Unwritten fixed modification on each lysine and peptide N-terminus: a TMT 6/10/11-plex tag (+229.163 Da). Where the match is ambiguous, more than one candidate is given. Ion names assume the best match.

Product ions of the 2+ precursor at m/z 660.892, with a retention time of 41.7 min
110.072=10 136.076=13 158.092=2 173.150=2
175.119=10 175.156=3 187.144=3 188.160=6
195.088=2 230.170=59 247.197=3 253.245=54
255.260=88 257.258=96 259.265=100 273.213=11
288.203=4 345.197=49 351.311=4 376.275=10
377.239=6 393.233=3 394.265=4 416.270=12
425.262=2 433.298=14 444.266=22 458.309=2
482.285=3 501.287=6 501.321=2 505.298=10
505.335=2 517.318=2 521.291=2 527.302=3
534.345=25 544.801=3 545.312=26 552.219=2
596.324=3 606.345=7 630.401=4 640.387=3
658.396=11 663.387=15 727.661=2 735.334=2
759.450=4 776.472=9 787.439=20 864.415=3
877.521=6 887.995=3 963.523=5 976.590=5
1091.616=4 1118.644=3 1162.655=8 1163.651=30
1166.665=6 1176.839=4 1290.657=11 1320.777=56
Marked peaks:
- 376.275: y(1)
- 433.298: y(2)
- 534.345: y(3)
- 663.387: y(4)
- 776.472: y(5)
- 877.521: y(6)
- 976.590: y(7)
- 345.197: b(1)
- 444.266: b(2)
- 545.312: b(3)
- 658.396: b(4)
- 787.439: b(5)
- 759.450: y(5)-NH3
- 527.302: b(3)-H2O
- 640.387: b(4)-H2O
- 416.270: a(2)
- 517.318: a(3)
- 630.401: a(4)
- 1320.777: prec
- 230.170: intact tag
Candidates, best first:
#1 DVTLETGK, probability 0.99
Elemental formula: C52[13C]8H103N11[15N]2O19
Theoretical neutral mass: 1319.7702 Da
Explained intensity: 39%
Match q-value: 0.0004
Observed mass: 1319.769 Da

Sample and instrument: Biological source: Lathyrus oleraceus subsp. oleraceus. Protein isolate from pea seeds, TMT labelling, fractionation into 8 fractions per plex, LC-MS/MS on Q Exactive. Recorded for this sample: material: seed protein isolate. The protease used was trypsin. Spectra from Q Exactive.